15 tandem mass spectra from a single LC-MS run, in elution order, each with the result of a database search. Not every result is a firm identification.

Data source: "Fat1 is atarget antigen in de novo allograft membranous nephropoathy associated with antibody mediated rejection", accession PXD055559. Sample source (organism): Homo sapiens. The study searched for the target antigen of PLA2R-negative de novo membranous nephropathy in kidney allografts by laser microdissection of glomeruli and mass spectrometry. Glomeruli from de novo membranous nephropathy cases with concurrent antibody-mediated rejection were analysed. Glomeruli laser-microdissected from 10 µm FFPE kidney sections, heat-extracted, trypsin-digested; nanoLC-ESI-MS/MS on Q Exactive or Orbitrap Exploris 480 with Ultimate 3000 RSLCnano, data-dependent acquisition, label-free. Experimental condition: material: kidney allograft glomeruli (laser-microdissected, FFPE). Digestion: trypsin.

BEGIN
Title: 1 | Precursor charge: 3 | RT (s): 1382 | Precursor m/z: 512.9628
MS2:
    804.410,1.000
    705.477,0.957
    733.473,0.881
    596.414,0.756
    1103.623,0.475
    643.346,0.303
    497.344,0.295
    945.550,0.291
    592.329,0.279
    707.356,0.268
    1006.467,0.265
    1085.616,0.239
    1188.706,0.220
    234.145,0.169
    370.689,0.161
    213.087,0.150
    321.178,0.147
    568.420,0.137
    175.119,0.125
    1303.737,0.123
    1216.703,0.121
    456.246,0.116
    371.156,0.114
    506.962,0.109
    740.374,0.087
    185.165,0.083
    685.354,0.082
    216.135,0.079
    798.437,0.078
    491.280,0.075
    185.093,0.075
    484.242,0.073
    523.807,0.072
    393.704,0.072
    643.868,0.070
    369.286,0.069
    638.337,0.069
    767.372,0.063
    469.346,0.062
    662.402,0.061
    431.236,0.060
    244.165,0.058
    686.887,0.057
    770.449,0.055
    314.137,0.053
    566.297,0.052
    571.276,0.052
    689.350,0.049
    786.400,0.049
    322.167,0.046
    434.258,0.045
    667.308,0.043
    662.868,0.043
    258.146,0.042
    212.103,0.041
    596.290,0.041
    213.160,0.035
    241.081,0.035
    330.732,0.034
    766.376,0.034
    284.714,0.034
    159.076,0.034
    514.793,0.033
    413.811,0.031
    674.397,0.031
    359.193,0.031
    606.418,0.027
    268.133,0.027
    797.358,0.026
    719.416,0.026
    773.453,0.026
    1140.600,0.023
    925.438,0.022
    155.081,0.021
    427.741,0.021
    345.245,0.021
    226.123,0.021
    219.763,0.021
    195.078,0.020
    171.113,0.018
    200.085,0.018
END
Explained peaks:
234.145 y2
321.178 y3
434.258 y4
491.280 y5
592.329 y6
707.356 y7
804.410 y8
662.868 y12 2+
213.160 b2
369.286 b3
497.344 b4
596.414 b5
733.473 b6
945.550 b8
523.807 b9 2+
1103.623 b10
1216.703 b11
1303.737 b12
216.135 y2-H2O
689.350 y7-H2O
786.400 y8-H2O
393.704 y8-H2O 2+
514.793 b9-H2O 2+
1085.616 b10-H2O
686.887 b13-H2O 2+
185.165 a2
469.346 a4
568.420 a5
705.477 a6
1188.706 a11
506.962 p-H2O 3+
159.076 internal TG
171.113 internal GI
185.093 internal PD-CO
213.087 internal PD
258.146 internal GIS
314.137 internal PDT
359.193 internal TGIS
371.156 internal PDTG
484.242 internal PDTGI
571.276 internal PDTGIS
Putative peptide: VLK[+28.0313]QVHPDTGISSK
Match confidence: probable, 90%

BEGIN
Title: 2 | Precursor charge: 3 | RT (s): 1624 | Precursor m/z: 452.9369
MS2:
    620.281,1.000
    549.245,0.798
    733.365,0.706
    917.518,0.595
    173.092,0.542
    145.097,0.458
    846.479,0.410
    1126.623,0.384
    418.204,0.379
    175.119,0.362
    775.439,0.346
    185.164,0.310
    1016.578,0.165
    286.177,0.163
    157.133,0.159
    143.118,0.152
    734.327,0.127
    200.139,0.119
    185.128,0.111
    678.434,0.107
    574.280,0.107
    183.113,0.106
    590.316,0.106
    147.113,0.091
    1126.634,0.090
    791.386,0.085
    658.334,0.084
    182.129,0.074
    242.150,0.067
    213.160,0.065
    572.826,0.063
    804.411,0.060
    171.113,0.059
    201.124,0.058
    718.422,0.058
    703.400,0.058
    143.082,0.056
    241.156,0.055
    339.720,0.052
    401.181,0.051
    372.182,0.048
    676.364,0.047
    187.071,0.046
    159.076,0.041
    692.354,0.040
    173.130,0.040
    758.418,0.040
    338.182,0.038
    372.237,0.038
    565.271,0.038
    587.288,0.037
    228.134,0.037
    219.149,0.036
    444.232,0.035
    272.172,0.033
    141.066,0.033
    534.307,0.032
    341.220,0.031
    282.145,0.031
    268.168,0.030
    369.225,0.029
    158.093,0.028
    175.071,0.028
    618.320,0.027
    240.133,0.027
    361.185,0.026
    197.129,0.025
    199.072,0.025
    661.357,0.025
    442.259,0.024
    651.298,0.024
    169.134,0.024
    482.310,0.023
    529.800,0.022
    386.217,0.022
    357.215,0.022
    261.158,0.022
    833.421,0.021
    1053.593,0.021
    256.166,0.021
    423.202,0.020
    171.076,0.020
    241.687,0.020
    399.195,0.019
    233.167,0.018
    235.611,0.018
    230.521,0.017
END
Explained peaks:
175.119 y1
718.422 y6
775.439 y7
846.479 y8
917.518 y9
1016.578 y10
572.826 y11 2+
213.160 b2
341.220 b3
158.093 y1-NH3
758.418 y7-NH3
1126.634 y11-H2O
185.164 a2
242.150 internal VAA
Putative peptide: VIQVAAGSSNLK[+14.0157]R
Match confidence: likely, 80%

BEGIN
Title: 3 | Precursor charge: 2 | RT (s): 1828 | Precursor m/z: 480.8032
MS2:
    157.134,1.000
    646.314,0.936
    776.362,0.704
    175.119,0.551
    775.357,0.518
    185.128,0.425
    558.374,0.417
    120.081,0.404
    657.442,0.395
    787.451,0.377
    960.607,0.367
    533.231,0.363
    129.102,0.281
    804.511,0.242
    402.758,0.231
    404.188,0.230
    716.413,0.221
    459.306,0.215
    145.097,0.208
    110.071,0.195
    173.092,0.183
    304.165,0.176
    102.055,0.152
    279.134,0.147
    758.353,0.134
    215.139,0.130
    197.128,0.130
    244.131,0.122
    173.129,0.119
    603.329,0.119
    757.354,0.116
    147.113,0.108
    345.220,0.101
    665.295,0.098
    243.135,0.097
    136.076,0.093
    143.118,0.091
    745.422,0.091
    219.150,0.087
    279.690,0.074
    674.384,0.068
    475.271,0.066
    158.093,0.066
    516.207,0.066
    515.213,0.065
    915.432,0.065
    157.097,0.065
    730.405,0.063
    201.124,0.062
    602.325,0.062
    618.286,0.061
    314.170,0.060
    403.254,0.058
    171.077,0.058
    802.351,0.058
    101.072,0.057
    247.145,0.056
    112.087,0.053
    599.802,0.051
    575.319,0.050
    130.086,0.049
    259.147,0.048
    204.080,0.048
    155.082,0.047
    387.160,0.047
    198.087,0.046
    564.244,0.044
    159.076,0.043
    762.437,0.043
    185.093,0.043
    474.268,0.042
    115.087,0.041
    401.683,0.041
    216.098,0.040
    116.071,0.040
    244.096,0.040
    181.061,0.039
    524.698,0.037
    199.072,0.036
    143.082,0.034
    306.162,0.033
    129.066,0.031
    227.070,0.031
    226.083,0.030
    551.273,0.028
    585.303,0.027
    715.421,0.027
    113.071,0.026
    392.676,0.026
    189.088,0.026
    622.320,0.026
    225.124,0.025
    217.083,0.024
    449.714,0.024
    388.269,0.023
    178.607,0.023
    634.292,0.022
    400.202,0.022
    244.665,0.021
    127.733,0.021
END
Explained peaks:
175.119 y1
388.269 y3
459.306 y4
558.374 y5
279.690 y5 2+
657.442 y6
804.511 y7
402.758 y7 2+
157.097 b2
304.165 b3
158.093 y1-NH3
129.102 a2
112.087 immonium R-NH3
120.081 immonium F
Putative peptide: GVFVVAAK[+14.0157]R
Match confidence: probable, 90%

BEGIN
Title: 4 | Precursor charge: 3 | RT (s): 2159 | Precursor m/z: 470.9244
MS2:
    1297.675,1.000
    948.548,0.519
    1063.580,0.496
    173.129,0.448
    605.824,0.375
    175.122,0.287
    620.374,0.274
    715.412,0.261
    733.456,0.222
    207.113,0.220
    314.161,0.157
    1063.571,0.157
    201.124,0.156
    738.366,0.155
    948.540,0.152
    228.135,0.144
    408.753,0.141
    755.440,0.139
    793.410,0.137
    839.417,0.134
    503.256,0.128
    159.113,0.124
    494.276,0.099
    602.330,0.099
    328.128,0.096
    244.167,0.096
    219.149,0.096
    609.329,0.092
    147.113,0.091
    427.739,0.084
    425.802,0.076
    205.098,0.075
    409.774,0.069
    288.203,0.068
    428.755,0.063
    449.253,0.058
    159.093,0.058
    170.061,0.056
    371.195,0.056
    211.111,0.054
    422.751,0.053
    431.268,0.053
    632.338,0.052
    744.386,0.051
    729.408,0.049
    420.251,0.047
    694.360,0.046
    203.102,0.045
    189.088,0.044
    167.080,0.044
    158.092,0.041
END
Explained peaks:
175.122 y1
620.374 y5
733.456 y6
948.548 y8
1063.571 y9
605.824 y10 2+
1297.675 y11
201.124 b2
158.092 y1-NH3
422.751 y7-NH3 2+
173.129 a2
189.088 internal ST
203.102 internal TT
Putative peptide: ISFDSQISTTK[+28.0313]R
Match confidence: probable, 85%

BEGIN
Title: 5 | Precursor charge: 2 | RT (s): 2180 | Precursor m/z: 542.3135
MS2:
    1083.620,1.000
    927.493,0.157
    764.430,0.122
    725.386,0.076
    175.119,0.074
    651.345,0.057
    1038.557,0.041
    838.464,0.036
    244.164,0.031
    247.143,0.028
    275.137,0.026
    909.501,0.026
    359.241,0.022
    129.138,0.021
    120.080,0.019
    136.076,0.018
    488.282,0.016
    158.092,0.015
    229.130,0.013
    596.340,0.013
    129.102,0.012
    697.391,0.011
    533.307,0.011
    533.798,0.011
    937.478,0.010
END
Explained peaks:
175.119 y1
359.241 y3
488.282 y4
651.345 y5
764.430 y6
927.493 y7
596.340 b4
725.386 b5
838.464 b6
909.501 b7
158.092 y1-NH3
229.130 y2-NH3
129.138 a1
697.391 a5
533.307 p-H2O 2+
533.798 p-NH3 2+
1083.620 p
136.076 immonium Y
Putative peptide: [+28.0313]-KYLYEIAR
Match confidence: likely, 70%
Other possibilities: K[+28.0313]YLYEIAR, unlikely, 20%
Positional isomers that this scan does not fully resolve.

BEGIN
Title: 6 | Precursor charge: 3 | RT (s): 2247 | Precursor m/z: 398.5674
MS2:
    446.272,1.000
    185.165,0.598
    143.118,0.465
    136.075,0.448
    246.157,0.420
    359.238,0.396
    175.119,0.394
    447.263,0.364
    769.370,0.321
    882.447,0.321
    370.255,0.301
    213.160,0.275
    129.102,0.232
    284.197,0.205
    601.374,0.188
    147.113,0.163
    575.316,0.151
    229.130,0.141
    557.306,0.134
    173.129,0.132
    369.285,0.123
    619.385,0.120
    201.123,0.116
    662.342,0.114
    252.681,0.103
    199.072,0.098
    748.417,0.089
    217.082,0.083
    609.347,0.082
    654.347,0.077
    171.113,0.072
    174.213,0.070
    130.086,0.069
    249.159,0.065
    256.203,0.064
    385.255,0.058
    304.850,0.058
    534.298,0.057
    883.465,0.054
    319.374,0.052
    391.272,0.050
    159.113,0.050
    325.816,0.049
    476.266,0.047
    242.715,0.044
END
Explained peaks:
175.119 y1
246.157 y2
359.238 y3
446.272 y4
575.316 y5
662.342 y6
256.203 b2
369.285 b3
619.385 b5
748.417 b6
229.130 y2-NH3
557.306 y5-H2O
601.374 b5-H2O
173.129 internal SL-CO
199.072 internal SE-H2O
201.123 internal SL
217.082 internal SE
136.075 immonium Y
Putative peptide: IK[+14.0157]LYSESLAR
Match confidence: probable, 85%

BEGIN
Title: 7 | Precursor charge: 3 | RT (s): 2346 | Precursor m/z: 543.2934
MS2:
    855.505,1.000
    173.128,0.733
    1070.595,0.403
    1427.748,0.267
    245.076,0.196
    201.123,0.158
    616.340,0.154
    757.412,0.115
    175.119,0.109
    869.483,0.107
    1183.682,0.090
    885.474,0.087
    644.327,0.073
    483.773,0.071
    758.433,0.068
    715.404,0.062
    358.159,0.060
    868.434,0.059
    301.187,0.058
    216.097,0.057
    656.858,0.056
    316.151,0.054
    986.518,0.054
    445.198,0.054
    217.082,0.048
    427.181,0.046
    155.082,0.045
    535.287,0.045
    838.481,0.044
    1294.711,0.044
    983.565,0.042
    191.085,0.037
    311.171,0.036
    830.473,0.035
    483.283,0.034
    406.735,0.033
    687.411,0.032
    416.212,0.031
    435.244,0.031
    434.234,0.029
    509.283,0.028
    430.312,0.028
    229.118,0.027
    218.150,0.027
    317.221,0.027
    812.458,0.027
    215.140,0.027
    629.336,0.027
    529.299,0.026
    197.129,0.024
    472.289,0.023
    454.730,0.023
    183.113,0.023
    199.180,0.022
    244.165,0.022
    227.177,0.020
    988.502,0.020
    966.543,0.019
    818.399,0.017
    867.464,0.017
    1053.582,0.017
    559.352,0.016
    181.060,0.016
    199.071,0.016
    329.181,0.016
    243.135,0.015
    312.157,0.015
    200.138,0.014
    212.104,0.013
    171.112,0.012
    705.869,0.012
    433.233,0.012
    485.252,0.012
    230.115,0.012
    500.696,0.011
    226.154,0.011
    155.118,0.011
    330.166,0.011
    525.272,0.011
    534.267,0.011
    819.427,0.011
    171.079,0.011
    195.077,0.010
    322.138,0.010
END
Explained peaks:
175.119 y1
430.312 y3
559.352 y4
687.411 y5
855.505 y7
983.565 y8
1070.595 y9
1183.682 y10
656.858 y11 2+
1427.748 y12
201.123 b2
316.151 b3
445.198 b4
838.481 y7-NH3
966.543 y8-NH3
483.283 y8-H2O 2+
483.773 y8-NH3 2+
1053.582 y9-NH3
1294.711 y11-H2O
705.869 y12-NH3 2+
183.113 b2-H2O
427.181 b4-H2O
173.128 a2
215.140 internal EI-CO
216.097 internal SQ
217.082 internal DE-CO
229.118 internal LD
243.135 internal EI
245.076 internal DE
311.171 internal ISQ-H2O
312.157 internal EIS-H2O
329.181 internal ISQ
330.166 internal EIS
358.159 internal LDE
Putative peptide: SLDEISQPAQELK[+14.0157]R
Match confidence: probable, 85%

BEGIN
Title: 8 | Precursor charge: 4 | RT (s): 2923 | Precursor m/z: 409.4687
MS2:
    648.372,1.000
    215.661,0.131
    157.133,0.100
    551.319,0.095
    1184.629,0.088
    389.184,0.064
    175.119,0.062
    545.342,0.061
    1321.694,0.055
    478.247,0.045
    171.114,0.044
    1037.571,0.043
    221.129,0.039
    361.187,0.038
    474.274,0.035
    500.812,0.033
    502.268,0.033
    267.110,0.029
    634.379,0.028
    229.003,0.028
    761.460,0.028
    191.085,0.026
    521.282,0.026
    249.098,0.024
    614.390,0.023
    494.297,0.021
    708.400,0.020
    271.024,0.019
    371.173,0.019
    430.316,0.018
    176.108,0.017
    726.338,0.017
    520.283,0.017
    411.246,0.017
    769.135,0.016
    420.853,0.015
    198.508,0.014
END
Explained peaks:
175.119 y1
430.316 y3
215.661 y3 2+
545.342 y4
708.400 y5
411.246 y6 2+
1037.571 y8
1184.629 y9
1321.694 y10
157.133 a2
Putative peptide: ALEHFTDLYDIK[+14.0157]R
Match confidence: probable, 90%

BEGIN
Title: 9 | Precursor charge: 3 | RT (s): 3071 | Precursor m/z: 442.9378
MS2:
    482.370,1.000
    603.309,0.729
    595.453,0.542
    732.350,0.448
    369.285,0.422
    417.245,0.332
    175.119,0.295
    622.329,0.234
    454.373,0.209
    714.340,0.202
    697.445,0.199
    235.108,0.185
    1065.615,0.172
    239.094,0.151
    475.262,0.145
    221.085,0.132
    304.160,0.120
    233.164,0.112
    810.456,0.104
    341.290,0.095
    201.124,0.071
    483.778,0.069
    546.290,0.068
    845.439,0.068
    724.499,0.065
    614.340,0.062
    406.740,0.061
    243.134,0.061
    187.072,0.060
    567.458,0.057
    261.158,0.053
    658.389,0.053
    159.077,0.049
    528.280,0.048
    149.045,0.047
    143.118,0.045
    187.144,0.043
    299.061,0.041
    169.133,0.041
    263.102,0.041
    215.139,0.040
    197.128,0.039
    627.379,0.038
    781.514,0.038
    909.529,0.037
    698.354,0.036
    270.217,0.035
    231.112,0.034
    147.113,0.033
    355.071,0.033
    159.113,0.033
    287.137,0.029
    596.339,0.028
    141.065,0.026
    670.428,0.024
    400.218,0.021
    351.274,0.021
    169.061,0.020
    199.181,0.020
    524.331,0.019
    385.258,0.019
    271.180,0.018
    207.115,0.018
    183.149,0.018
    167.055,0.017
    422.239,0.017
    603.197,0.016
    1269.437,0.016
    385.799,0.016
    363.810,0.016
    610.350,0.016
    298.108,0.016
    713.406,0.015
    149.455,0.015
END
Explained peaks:
175.119 y1
304.160 y2
417.245 y3
546.290 y4
603.309 y5
732.350 y6
845.439 y7
270.217 b2
369.285 b3
482.370 b4
595.453 b5
724.499 b6
781.514 b7
287.137 y2-NH3
400.218 y3-NH3
528.280 y4-H2O
714.340 y6-H2O
351.274 b3-H2O
341.290 a3
454.373 a4
567.458 a5
159.077 internal EG-CO
169.061 internal EG-H2O
187.072 internal EG
215.139 internal LE-CO
243.134 internal LE
Putative peptide: K[+28.0313]LVILEGELER
Match confidence: probable, 85%

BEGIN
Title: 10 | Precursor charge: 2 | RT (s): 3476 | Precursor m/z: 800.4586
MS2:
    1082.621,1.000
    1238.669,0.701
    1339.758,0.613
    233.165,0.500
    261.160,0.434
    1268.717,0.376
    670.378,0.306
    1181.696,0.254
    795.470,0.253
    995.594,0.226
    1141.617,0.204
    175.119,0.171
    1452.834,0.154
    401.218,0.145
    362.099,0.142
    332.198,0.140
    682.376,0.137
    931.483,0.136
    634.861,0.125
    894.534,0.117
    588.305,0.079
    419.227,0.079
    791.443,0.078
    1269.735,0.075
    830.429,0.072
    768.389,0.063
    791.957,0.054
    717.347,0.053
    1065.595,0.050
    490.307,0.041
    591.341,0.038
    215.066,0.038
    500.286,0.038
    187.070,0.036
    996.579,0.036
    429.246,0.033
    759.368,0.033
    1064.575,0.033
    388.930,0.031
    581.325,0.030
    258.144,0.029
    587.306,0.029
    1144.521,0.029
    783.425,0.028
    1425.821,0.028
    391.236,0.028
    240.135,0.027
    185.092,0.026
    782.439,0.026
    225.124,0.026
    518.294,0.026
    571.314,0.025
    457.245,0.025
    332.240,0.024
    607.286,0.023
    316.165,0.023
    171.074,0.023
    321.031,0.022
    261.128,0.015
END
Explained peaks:
175.119 y1
682.376 y5
795.470 y6
894.534 y7
995.594 y8
1082.621 y9
1181.696 y10
591.341 y10 2+
1268.717 y11
634.861 y11 2+
1339.758 y12
670.378 y12 2+
1452.834 y13
261.160 b2
332.198 b3
419.227 b4
518.294 b5
1425.821 b13
1065.595 y9-NH3
401.218 b4-H2O
500.286 b5-H2O
233.165 a2
391.236 a4
791.443 p-H2O 2+
791.957 p-NH3 2+
240.135 internal ASV-H2O
258.144 internal ASV
Putative peptide: FLASVSTVLTSK[+28.0313]YR
Match confidence: probable, 85%

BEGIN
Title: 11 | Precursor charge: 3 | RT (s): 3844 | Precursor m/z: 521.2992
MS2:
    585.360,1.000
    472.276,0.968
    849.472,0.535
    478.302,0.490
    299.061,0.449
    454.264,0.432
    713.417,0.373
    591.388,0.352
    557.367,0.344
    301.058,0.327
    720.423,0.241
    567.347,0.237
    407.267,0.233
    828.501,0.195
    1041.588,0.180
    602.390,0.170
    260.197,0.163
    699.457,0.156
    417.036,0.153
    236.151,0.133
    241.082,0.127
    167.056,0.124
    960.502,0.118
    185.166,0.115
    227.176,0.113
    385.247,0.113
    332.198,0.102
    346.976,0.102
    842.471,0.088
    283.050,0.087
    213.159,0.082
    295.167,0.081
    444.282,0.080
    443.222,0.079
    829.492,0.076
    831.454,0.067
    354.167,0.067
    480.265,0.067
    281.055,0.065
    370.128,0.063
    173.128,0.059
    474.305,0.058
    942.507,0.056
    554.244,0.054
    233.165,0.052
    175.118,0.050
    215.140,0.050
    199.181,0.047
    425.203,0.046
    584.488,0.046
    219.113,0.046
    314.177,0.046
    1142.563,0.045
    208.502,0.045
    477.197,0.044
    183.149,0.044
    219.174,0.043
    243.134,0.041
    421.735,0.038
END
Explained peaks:
260.197 y2
407.267 y3
478.302 y4
591.388 y5
720.423 y6
849.472 y7
385.247 b3
472.276 b4
585.360 b5
713.417 b6
842.471 b7
421.735 b7 2+
831.454 y7-H2O
960.502 y8-NH3
480.265 y8-H2O 2+
454.264 b4-H2O
567.347 b5-H2O
444.282 a4
557.367 a5
215.140 internal VE[+14.0157]-CO
219.113 internal AF
243.134 internal VE[+14.0157]
332.198 internal IAF
Putative peptide: K[+14.0157]VE[+14.0157]SLQEEIAFLK
Match confidence: probable, 85%

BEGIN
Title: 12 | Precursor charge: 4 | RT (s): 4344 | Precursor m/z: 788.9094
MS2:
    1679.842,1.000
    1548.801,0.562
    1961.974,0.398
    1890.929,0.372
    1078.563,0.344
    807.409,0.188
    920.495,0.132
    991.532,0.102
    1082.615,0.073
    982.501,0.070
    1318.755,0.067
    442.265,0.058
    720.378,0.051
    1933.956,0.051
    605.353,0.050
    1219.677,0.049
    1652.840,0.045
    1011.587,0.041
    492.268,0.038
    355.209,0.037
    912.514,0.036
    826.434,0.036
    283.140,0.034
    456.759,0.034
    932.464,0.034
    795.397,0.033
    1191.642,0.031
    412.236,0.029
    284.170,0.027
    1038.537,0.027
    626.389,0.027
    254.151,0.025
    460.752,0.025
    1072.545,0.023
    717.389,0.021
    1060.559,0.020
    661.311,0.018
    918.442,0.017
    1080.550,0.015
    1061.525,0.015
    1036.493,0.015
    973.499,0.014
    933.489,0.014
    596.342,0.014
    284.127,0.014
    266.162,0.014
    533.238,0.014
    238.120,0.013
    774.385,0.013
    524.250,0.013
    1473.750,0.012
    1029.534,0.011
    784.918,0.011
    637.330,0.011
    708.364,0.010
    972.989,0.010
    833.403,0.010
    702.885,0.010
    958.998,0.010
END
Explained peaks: no ion series assigned
Putative peptide: no peptide assigned

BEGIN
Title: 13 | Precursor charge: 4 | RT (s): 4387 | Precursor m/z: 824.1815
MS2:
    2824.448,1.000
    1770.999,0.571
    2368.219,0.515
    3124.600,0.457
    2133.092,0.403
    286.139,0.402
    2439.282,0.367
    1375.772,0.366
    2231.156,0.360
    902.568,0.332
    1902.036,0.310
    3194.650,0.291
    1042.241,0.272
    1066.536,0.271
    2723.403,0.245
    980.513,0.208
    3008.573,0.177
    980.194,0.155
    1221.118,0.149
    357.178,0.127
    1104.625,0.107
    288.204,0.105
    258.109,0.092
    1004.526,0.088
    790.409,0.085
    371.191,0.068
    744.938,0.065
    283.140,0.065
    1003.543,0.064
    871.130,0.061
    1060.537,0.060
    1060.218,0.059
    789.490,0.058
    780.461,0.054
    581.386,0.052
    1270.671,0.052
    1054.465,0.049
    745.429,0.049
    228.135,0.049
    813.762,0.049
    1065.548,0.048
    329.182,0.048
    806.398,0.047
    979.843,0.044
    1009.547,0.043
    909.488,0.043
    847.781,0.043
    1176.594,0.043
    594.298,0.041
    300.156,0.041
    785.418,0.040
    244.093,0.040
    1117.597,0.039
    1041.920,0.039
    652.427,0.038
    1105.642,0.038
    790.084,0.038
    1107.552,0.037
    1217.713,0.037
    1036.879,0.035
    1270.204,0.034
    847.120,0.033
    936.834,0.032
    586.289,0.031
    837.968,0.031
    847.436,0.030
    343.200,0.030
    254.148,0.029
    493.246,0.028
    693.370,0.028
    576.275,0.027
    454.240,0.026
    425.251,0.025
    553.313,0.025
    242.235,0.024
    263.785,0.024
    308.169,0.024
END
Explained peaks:
288.204 y2
581.386 y4
652.427 y5
789.490 y6
902.568 y7
1104.625 y9
1217.713 y10
1375.772 y12
744.938 y13 2+
780.461 y14 2+
1770.999 y16
1902.036 y17
1066.536 y19 2+
2231.156 y20
2368.219 y21
790.084 y21 3+
2439.282 y22
813.762 y22 3+
2723.403 y25
2824.448 y26
979.843 y27 3+
3008.573 y28
1003.543 y28 3+
3194.650 y30
1065.548 y30 3+
286.139 b3
357.178 b4
1107.552 y20-NH3 2+
329.182 a4
258.109 internal ADA
283.140 internal PNA
300.156 internal DAL
343.200 internal ALSA
371.191 internal ADAL
Putative peptide: VADALTNAVAHVDDMPNALSALSDLHAHK[+28.0313]LR
Match confidence: probable, 85%

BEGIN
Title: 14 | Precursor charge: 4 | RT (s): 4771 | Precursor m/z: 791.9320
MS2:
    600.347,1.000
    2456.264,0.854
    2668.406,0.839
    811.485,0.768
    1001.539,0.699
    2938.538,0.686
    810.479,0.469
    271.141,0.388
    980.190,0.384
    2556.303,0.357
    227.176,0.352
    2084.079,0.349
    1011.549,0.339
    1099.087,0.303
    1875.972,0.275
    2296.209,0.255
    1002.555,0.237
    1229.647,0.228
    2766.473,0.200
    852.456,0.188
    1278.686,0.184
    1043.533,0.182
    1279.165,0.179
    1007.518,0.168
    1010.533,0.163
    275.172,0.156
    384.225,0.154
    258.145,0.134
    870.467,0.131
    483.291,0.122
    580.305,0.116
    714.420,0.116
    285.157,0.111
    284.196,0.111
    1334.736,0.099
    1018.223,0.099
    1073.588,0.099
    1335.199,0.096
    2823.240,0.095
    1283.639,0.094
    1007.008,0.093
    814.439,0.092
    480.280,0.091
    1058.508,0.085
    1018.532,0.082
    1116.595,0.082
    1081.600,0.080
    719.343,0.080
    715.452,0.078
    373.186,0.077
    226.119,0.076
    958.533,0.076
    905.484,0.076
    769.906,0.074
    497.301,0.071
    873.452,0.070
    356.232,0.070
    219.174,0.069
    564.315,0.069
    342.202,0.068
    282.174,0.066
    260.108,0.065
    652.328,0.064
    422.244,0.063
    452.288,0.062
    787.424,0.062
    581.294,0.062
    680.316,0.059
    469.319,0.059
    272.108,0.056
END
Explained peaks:
275.172 y2
580.305 y5
1001.539 y9
1875.972 y16
1007.008 y17 2+
2084.079 y18
1099.087 y19 2+
2296.209 y20
2456.264 y21
852.456 y22 3+
2668.406 y23
2938.538 y26
980.190 y26 3+
227.176 b2
284.196 b3
497.301 b5
787.424 b14 2+
958.533 b17 2+
258.145 y2-NH3
480.280 b5-NH3
1073.588 b19-H2O 2+
260.108 internal VC[+57.0215]
271.141 internal GNV
285.157 internal LGN
384.225 internal LGNV
564.315 internal PPVQAA
1007.518 y17 2+ isotope
Putative peptide: LLGNVLVC[+57.0215]VLAHHFGK[+14.0157]E[+14.0157]FTPPVQAAYQK
Match confidence: probable, 85%

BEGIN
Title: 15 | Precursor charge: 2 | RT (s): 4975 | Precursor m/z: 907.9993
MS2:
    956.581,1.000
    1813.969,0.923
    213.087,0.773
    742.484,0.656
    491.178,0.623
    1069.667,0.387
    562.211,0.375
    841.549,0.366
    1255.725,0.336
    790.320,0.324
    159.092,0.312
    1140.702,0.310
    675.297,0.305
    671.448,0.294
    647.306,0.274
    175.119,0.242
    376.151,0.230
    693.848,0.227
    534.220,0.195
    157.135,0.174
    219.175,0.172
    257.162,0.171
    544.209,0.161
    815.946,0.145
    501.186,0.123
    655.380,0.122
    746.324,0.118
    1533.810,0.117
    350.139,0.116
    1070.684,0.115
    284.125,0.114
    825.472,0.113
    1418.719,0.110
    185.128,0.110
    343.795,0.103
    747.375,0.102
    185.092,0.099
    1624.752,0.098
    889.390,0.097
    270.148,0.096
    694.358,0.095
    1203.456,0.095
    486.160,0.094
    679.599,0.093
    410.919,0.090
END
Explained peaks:
671.448 y6
742.484 y7
841.549 y8
956.581 y9
1069.667 y10
1140.702 y11
1255.725 y12
1533.810 y14
815.946 y15 2+
185.128 b2
675.297 b6
746.324 b7
157.135 a2
647.306 a6
284.125 internal APD
376.151 internal PDY
491.178 internal PDYD
562.211 internal PDYDA
Putative peptide: LAPDYDALDVANK[+14.0157]IGII
Match confidence: likely, 65%